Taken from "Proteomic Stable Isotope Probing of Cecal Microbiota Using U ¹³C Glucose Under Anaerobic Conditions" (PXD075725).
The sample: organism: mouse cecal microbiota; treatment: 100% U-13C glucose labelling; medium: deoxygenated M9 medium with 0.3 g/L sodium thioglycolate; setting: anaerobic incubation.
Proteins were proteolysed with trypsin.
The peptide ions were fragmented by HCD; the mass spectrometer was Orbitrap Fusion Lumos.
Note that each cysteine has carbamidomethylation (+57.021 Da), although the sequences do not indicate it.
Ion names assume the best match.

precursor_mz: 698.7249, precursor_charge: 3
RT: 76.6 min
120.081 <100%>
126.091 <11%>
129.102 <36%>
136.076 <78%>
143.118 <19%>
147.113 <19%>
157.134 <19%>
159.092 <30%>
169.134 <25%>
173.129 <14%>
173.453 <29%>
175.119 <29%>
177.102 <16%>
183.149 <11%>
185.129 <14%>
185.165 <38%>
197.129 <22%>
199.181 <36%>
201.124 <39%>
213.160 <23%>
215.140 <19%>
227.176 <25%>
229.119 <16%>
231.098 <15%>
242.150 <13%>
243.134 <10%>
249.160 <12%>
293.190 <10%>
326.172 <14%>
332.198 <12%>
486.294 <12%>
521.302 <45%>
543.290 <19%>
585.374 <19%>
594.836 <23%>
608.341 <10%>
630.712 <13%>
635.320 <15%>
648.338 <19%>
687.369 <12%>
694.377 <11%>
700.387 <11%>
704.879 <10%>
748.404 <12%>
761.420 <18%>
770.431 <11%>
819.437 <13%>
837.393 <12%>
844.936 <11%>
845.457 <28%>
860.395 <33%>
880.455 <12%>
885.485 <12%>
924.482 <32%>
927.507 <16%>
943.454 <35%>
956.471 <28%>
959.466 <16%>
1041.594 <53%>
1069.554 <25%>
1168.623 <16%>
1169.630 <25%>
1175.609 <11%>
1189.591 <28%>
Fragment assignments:
  147.113 y1
  486.294 y4
  1169.630 y10
  770.431 y14²⁺
  242.150 b3
  129.102 y1-H2O
  761.420 y14-H2O²⁺
  136.076 Imm-Y
Match: AGIAEIVTAVAYLQAHPEIK
Assignment confidence: 0.90
Modified residues: none
Chemical formula: C96H156N24O28
Precursor mass error: +0.4 ppm
Intensity explained: 15%
Cleavages seen: 5 of 19